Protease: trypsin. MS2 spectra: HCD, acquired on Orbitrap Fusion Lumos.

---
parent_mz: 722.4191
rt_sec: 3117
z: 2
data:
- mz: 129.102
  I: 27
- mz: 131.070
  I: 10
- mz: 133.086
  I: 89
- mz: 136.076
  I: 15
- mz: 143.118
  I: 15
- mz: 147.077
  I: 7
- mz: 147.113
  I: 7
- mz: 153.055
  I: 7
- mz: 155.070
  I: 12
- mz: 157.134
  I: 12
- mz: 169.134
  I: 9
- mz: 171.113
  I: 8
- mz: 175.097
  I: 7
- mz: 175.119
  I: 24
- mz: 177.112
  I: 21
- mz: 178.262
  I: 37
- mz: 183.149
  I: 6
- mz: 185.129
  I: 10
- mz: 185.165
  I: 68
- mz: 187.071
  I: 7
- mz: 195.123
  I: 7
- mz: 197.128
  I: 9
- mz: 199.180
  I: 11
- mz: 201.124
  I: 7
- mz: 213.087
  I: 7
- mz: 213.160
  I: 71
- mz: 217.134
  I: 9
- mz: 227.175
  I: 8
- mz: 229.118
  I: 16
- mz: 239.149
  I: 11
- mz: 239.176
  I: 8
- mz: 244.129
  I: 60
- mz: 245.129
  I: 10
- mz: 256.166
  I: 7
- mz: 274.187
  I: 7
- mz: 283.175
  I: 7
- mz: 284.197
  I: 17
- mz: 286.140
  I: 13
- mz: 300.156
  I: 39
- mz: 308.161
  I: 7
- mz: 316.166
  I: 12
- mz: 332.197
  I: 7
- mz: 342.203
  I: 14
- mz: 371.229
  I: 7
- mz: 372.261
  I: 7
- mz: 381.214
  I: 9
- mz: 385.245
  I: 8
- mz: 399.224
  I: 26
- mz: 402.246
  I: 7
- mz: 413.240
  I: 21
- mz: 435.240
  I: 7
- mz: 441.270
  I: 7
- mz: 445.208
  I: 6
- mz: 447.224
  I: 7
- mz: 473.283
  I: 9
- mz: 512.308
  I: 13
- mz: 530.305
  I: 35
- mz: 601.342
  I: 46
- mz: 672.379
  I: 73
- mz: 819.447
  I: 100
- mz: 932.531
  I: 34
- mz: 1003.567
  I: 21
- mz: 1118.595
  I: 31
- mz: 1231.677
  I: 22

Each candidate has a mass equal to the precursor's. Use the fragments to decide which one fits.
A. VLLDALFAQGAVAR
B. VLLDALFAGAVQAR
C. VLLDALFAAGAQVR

C

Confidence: 0.99
What each peak is: int AL-CO (157.134); y1 (175.119); int AL (185.129); a2 (185.165); int DA (187.071); int LL-CO (199.180); int LD-CO (201.124); b2 (213.160); int LL (227.175); int LD (229.118); y2 (274.187); int LDA (300.156); int ALF (332.197); int LLD (342.203); y3 (402.246); int LLDA (413.240); b4 (441.270); int DALF (447.224); y4 (473.283); b5 (512.308); y5 (530.305); y6 (601.342); y7 (672.379); y8 (819.447); y9 (932.531); y10 (1003.567); y11 (1118.595); y12 (1231.677)